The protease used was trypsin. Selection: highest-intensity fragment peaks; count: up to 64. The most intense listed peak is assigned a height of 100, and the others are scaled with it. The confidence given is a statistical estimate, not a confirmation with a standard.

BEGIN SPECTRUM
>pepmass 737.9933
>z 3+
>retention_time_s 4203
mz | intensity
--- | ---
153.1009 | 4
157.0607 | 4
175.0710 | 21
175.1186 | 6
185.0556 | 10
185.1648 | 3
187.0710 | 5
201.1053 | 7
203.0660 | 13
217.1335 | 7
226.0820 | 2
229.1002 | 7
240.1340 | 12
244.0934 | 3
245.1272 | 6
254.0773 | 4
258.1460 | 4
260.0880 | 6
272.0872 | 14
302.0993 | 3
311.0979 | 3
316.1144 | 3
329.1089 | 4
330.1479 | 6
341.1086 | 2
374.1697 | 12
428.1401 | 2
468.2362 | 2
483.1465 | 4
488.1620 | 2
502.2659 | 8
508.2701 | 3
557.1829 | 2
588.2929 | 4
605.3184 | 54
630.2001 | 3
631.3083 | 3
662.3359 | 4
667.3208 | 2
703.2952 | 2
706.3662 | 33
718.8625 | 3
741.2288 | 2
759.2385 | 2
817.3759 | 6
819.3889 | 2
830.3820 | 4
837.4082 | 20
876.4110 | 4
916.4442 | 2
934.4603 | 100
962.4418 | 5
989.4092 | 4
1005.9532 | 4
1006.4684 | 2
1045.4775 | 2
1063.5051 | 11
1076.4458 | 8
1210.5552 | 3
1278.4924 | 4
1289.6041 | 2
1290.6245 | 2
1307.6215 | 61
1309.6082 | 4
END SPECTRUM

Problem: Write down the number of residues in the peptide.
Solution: Peptide length = 19 residues.

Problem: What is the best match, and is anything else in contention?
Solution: DSSGDGEEKPFEPMTPWFR (confidence 99%)

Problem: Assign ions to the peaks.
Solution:
a2 175.0710
y1 175.1186
b2-H2O 185.0556
internal GE 187.0710
internal PM-CO 201.1053
b2 203.0660
internal PF-CO 217.1335
internal PM 229.1002
internal EK-H2O 240.1340
internal PF 245.1272
internal EK 258.1460
internal SGD 260.0880
b3-H2O 272.0872
internal DGE 302.0993
internal GEE 316.1144
b4-H2O 329.1089
internal PMT 330.1479
internal PFE 374.1697
internal EKPF 502.2659
y3 508.2701
y4-NH3 588.2929
y4 605.3184
b7-H2O 630.2001
y5 706.3662
b8-H2O 759.2385
y6-H2O 819.3889
y6 837.4082
y7-H2O 916.4442
y7 934.4603
y8 1063.5051
y10-H2O 1289.6041
y10 1307.6215

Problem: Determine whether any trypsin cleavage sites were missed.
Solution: None present.